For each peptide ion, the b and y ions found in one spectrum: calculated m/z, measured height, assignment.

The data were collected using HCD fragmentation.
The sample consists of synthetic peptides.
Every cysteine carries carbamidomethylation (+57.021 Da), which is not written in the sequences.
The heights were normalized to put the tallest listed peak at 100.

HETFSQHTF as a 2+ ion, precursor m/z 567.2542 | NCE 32
    166.0863 : 10 (y1)
    267.1088 : 100 (b2)
    267.1339 : 17 (y2)
    368.1565 : 11 (b3)
    404.1928 : 25 (y3)
    434.1908 : 53 (b7^2)
    484.7147 : 41 (b8^2)
    515.2249 : 10 (b4)
    602.2569 : 16 (b5)
    619.2834 : 22 (y5)
    730.3155 : 76 (b6)
    766.3519 : 8 (y6)
    867.3995 : 41 (y7)
    996.4421 : 19 (y8)

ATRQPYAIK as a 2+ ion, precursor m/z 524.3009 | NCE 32
    147.1128 : 54 (y1)
    173.0921 : 2 (b2)
    260.1969 : 24 (y2)
    277.6559 : 4 (b5^2)
    329.1932 : 7 (b3)
    331.2340 : 9 (y3)
    359.1876 : 10 (b6^2)
    394.7061 : 21 (b7^2)
    438.2585 : 1 (y7^2)
    451.2481 : 2 (b8^2)
    457.2518 : 11 (b4)
    488.7823 : 2 (y8^2)
    591.3501 : 6 (y5)
    717.3679 : 20 (b6)
    719.4086 : 1 (y6)
    788.4050 : 100 (b7)
    875.5098 : 1 (y7)
    901.4890 : 43 (b8)

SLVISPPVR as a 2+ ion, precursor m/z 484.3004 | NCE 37
    175.1190 : 15 (y1)
    201.1234 : 100 (b2)
    234.6501 : 8 (y4^2)
    300.1918 : 26 (b3)
    371.2401 : 9 (y3)
    468.2929 : 46 (y4)
    555.3250 : 91 (y5)
    668.4090 : 76 (y6)
    767.4774 : 38 (y7)

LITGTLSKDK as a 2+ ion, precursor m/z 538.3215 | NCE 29
    147.1128 : 6 (y1)
    227.1754 : 25 (b2)
    262.1397 : 4 (y2)
    328.2231 : 4 (b3)
    390.2347 : 2 (y3)
    425.2375 : 21 (y8^2)
    477.2667 : 6 (y4)
    481.7795 : 8 (y9^2)
    590.3508 : 6 (y5)
    691.3985 : 5 (y6)
    748.4199 : 19 (y7)
    849.4677 : 100 (y8)
    929.5302 : 2 (b9)
    962.5517 : 5 (y9)

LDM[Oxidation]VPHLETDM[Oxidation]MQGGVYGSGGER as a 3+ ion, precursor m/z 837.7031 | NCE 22
    376.1537 : 7 (b3)
    418.2045 : 5 (y4)
    475.2221 : 7 (b4)
    505.2365 : 5 (y5)
    533.7493 : 5 (y11^2)
    562.2579 : 46 (y6)
    599.2695 : 5 (y12^2)
    657.7889 : 30 (b11^2)
    709.3338 : 3 (b6)
    723.3091 : 13 (b12^2)
    725.3213 : 100 (y7)
    787.3384 : 71 (b13^2)
    815.8491 : 31 (b14^2)
    822.4178 : 5 (b7)
    824.3897 : 16 (y8)
    844.3599 : 34 (b15^2)
    881.4112 : 23 (y9)
    893.8940 : 80 (b16^2)
    938.4326 : 82 (y10)
    975.4257 : 13 (b17^2)
    1018.9437 : 21 (y19^2)
    1066.4912 : 18 (y11)
    1068.4779 : 11 (y20^2)
    1167.5350 : 5 (b10)
    1314.5704 : 7 (b11)
    1445.6110 : 11 (b12)

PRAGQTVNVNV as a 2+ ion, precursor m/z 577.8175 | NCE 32
    118.0863 : 5 (y1)
    232.1292 : 39 (y2)
    254.1611 : 7 (b2)
    255.6428 : 1 (b5^2)
    306.1666 : 11 (b6^2)
    331.1976 : 5 (y3)
    355.7008 : 8 (b7^2)
    382.2197 : 2 (b4)
    412.7223 : 69 (b8^2)
    445.2405 : 2 (y4)
    462.2565 : 32 (b9^2)
    510.2783 : 18 (b5)
    519.2780 : 7 (b10^2)
    611.3260 : 39 (b6)
    710.3944 : 59 (b7)
    824.4373 : 100 (b8)
    923.5057 : 44 (b9)
    1037.5487 : 9 (b10)

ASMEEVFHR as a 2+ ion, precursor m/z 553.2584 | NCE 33
    159.0764 : 16 (b2)
    175.1190 : 41 (y1)
    290.1169 : 3 (b3)
    312.1779 : 21 (y2)
    408.7036 : 4 (y6^2)
    419.1595 : 7 (b4)
    459.2463 : 54 (y3)
    474.2238 : 26 (y7^2)
    517.7398 : 24 (y8^2)
    558.3147 : 51 (y4)
    687.3573 : 86 (y5)
    816.3999 : 100 (y6)
    947.4404 : 37 (y7)
    1034.4724 : 9 (y8)

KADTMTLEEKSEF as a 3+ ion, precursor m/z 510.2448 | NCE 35
    166.0863 : 100 (y1)
    200.1394 : 5 (b2)
    315.1663 : 20 (b3)
    324.6547 : 7 (b6^2)
    382.1609 : 4 (y3)
    416.2140 : 34 (b4)
    441.2162 : 4 (y7^2)
    510.2558 : 48 (y4)
    547.2545 : 39 (b5)
    557.2603 : 4 (y9^2)
    617.8029 : 4 (b11^2)
    639.2985 : 29 (y5)
    648.3021 : 41 (b6)
    682.3241 : 2 (b12^2)
    761.3862 : 12 (b7)
    768.3410 : 32 (y6)
    881.4251 : 7 (y7)
    890.4288 : 4 (b8)
    982.4728 : 2 (y8)
    1019.4714 : 2 (b9)

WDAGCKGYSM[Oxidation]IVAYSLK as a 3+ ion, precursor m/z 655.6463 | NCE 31
    147.1128 : 29 (y1)
    260.1969 : 17 (y2)
    302.1135 : 44 (b2)
    347.2289 : 31 (y3)
    373.1506 : 7 (b3)
    510.2922 : 31 (y4)
    581.3293 : 82 (y5)
    586.7286 : 4 (b10^2)
    680.3978 : 77 (y6)
    688.3682 : 15 (y12^2)
    768.3835 : 10 (y13^2)
    793.4818 : 47 (y7)
    796.8942 : 53 (y14^2)
    832.4128 : 100 (y15^2)
    889.9262 : 93 (y16^2)
    940.5172 : 11 (y8)
    1027.5492 : 19 (y9)
    1172.4500 : 3 (b10)
    1190.6125 : 8 (y10)
    1247.6340 : 29 (y11)
    1375.7290 : 3 (y12)

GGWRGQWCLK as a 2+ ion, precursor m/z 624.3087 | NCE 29
    147.1128 : 85 (y1)
    260.1969 : 61 (y2)
    301.1295 : 3 (b3)
    414.6986 : 23 (b7^2)
    420.2275 : 44 (y3)
    457.2306 : 15 (b4)
    494.7140 : 33 (b8^2)
    514.2521 : 4 (b5)
    551.2560 : 7 (b9^2)
    567.2873 : 11 (y8^2)
    595.7980 : 4 (y9^2)
    606.3068 : 27 (y4)
    642.3107 : 45 (b6)
    791.3868 : 26 (y6)
    828.3900 : 67 (b7)
    988.4207 : 100 (b8)
    1101.5046 : 80 (b9)

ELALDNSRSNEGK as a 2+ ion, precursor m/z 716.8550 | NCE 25
    204.1343 : 67 (y2)
    243.1339 : 33 (b2)
    314.1711 : 67 (b3)
    560.2731 : 33 (y10^2)
    595.7916 : 100 (y11^2)
    652.3337 : 33 (y12^2)
    891.4279 : 33 (y8)
    1006.4548 : 67 (y9)
    1229.5757 : 33 (b11)

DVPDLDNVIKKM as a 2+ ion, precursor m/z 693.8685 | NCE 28
    215.1026 : 5 (b2)
    278.1533 : 5 (y2)
    406.2483 : 3 (y3)
    480.7810 : 2 (y8^2)
    519.3323 : 1 (y4)
    586.8208 : 100 (y10^2)
    636.3550 : 4 (y11^2)
    732.4437 : 2 (y6)
    847.4706 : 1 (y7)
    960.5547 : 1 (y8)
    1075.5817 : 1 (y9)
    1172.6344 : 8 (y10)

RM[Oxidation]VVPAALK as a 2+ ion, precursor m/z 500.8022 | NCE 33
    147.1128 : 83 (y1)
    251.6440 : 8 (b4^2)
    260.1969 : 41 (y2)
    300.1703 : 18 (b5^2)
    331.2340 : 13 (y3)
    335.6889 : 6 (b6^2)
    371.2074 : 4 (b7^2)
    402.2711 : 2 (y4)
    403.2122 : 3 (b3)
    499.3239 : 14 (y5)
    502.2806 : 29 (b4)
    598.3923 : 2 (y6)
    670.3705 : 54 (b6)
    697.4607 : 2 (y7)
    741.4076 : 100 (b7)
    844.4961 : 1 (y8)
    854.4917 : 28 (b8)